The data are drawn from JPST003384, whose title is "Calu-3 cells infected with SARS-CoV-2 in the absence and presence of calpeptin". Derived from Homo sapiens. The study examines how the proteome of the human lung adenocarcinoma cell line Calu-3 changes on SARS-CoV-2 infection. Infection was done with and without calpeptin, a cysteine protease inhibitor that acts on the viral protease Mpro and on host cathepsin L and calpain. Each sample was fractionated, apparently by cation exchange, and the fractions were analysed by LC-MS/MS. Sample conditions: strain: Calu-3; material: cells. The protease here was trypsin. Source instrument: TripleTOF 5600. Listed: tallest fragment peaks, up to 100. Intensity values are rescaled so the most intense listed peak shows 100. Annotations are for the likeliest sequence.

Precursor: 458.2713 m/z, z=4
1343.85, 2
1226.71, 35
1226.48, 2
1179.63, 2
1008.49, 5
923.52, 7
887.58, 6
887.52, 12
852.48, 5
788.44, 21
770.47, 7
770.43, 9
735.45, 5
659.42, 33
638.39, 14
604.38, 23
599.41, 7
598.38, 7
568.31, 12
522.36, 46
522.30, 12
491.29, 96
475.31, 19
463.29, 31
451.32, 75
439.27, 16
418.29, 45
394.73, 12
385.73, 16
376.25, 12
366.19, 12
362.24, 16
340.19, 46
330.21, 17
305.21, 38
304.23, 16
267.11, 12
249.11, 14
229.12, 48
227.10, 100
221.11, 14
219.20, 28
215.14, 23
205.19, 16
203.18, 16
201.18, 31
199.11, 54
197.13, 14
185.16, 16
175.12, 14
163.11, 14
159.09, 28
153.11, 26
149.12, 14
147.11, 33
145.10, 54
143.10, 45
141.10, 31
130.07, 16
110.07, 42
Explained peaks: y1 +K[+304.2054] (451.32), y2 +A (522.36), y3 +H (659.42), y3^2 (330.21), y4^2 +E (394.73), y5 +V (887.52), y8 +PEL (1226.71), b1 +[+304.2054]-W (491.29), b2 +L (604.38), y4-H2O^2 (385.73), a1 (463.29), imm H (110.07), imm W (159.09), tag ion (305.21)
Top hit: [+304.2054]-WLPELVEHAK[+304.2054]
ID confidence: high
Chemical formula: C72[13C]14H136N20[15N]2O21; Calculated mass: 1829.0661 Da; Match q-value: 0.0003; Species: Homo sapiens